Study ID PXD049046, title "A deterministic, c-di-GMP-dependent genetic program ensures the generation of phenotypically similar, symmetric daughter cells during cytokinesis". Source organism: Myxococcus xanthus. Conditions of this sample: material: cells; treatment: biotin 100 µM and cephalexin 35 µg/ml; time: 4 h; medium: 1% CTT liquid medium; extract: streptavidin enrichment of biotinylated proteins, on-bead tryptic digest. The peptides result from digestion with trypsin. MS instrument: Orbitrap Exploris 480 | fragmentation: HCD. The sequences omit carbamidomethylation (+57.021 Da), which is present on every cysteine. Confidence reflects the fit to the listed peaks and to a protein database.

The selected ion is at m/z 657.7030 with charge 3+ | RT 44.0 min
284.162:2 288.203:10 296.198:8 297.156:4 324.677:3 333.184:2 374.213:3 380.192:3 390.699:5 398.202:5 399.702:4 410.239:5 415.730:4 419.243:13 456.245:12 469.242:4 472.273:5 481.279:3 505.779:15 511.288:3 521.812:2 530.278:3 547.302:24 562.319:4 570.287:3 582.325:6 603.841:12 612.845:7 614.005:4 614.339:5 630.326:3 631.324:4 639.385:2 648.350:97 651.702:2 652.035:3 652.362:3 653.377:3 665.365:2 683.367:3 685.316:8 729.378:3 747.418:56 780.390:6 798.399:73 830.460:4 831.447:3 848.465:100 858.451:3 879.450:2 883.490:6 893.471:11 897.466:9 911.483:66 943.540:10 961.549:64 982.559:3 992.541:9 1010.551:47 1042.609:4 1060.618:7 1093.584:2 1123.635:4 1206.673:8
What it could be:
1) LPAGATATDLVLTVTQMLR	very high
Modifications: none
Chemical formula: C86H151N23O27S
Mass error: +0.1 ppm
Cleavages seen: 13 of 18
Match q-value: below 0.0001
Residues the ladder does not order: L1-A5, L18-R19
Labelled peaks: 288.203 is y2+ | 297.156 is internal PAGA | 324.677 is y5++ | 374.213 is y6++ | 398.202 is internal PAGAT | 410.239 is b5+ | 415.730 is y7-H2O++ | 419.243 is y3+ | 469.242 is internal PAGATA | 472.273 is y8-H2O++ | 481.279 is y8++ | 511.288 is b6+ | 521.812 is y9-H2O++ | 530.278 is y4-NH3+ | 547.302 is y4+ | 582.325 is b7+ | 631.324 is y5-NH3+ | 648.350 is y5+ | 651.702 is precursor-H2O+++ | 652.035 is precursor-H2O+++ isotope | 665.365 is b8-H2O+ | 683.367 is b8+ | 747.418 is y6+ | 780.390 is b9-H2O+ | 798.399 is b9+ | 830.460 is y7-H2O+ | 831.447 is y7-NH3+ | 848.465 is y7+ | 883.490 is a10+ | 893.471 is b10-H2O+ | 911.483 is b10+ | 943.540 is y8-H2O+ | 961.549 is y8+ | 982.559 is a11+ | 992.541 is b11-H2O+ | 1010.551 is b11+ | 1042.609 is y9-H2O+ | 1060.618 is y9+ | 1123.635 is b12+ | 1206.673 is b13-H2O+